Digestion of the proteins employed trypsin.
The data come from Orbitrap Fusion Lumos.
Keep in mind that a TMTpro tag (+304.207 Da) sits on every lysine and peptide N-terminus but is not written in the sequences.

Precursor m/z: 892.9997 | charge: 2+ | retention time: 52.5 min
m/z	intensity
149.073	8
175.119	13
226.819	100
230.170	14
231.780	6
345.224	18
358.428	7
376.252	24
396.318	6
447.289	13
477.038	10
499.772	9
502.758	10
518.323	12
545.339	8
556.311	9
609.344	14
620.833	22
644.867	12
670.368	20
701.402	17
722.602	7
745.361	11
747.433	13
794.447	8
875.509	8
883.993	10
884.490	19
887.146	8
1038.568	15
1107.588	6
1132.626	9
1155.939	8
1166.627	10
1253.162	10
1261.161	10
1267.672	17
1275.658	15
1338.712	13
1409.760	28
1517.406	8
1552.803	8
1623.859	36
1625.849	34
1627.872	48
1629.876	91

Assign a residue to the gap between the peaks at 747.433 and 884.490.
It works out to 137.057, which fits histidine (H) (residue mass 137.059).

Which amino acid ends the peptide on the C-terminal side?
R, arginine.

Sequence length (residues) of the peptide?
14 residues in total.

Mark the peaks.
y1	175.119
y5	545.339
y9	1038.568
y10	1166.627
y11	1267.672
y12	1338.712
y13	1409.760
b1	376.252
b2	447.289
b3	518.323
b5	747.433
b6	884.490
b7^2	499.772
b8^2	556.311
b9^2	620.833
b10^2	670.368
p-H2O^2	883.993

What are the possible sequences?
AAATQHNLEVLASR
ID confidence: 99%

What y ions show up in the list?
y1, y5, y9, y10, y11, y12 and y13.

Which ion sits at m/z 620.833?
The peak at m/z 620.833 comes from b9^2, that is, the first 9 residues (AAATQHNLE), charge 2+.

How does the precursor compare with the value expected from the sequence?
The error is -0.9 ppm, given a calculated m/z of 893.0005.

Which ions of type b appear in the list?
b1, b2, b3, b5, b6, b7, b8, b9 and b10.